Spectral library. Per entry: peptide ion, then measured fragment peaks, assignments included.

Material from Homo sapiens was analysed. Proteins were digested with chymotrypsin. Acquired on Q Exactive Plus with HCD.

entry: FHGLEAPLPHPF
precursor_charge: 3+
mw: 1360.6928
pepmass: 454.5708
Mz: [102.055,110.071,116.071,120.081,130.050,143.118,160.043,166.061,166.085,171.113,171.149,174.058,182.081,183.149,195.087,201.088,207.124,210.026,211.143,227.135,235.119,253.093,257.139,258.174,263.110,263.138,268.107,278.646,281.113,285.134,292.645,305.161,305.654,308.171,314.166,341.173,342.155,348.202,354.198,366.178,368.172,376.690,382.186,400.198,417.258,427.242,437.213,445.255,468.010,468.260,481.257,497.249,508.248,524.224,549.244,556.285,566.274,584.282,610.332,627.325,637.310,655.319,707.386,794.440]
I: [10,24,3,13,5,3,3,24,7,3,3,5,3,26,4,3,19,3,9,3,100,4,4,7,3,55,5,4,5,23,3,3,3,2,4,3,17,5,10,3,3,7,7,7,6,6,4,12,7,5,3,39,4,5,4,6,4,22,7,9,8,61,15,2]
ion: ["imm(E)","imm(H)",null,"imm(F)",null,"int GL-CO",null,null,"y1","int GL",null,null,null,"int PL-CO","int HG","int EA","int PH-CO",null,"int PL",null,"int PH",null,"a2",null,null,"y2",null,null,null,"b2","b5^2",null,null,"int HGL",null,null,"b3","int LPH","y6^2",null,null,"b7^2","y3-H2O","y3",null,null,"int HGLE","int PLPH",null,null,null,"y4",null,null,null,"a5","b5-H2O","b5","y5","a6","b6-H2O","b6","y6",null]
Posterior probability: 0.99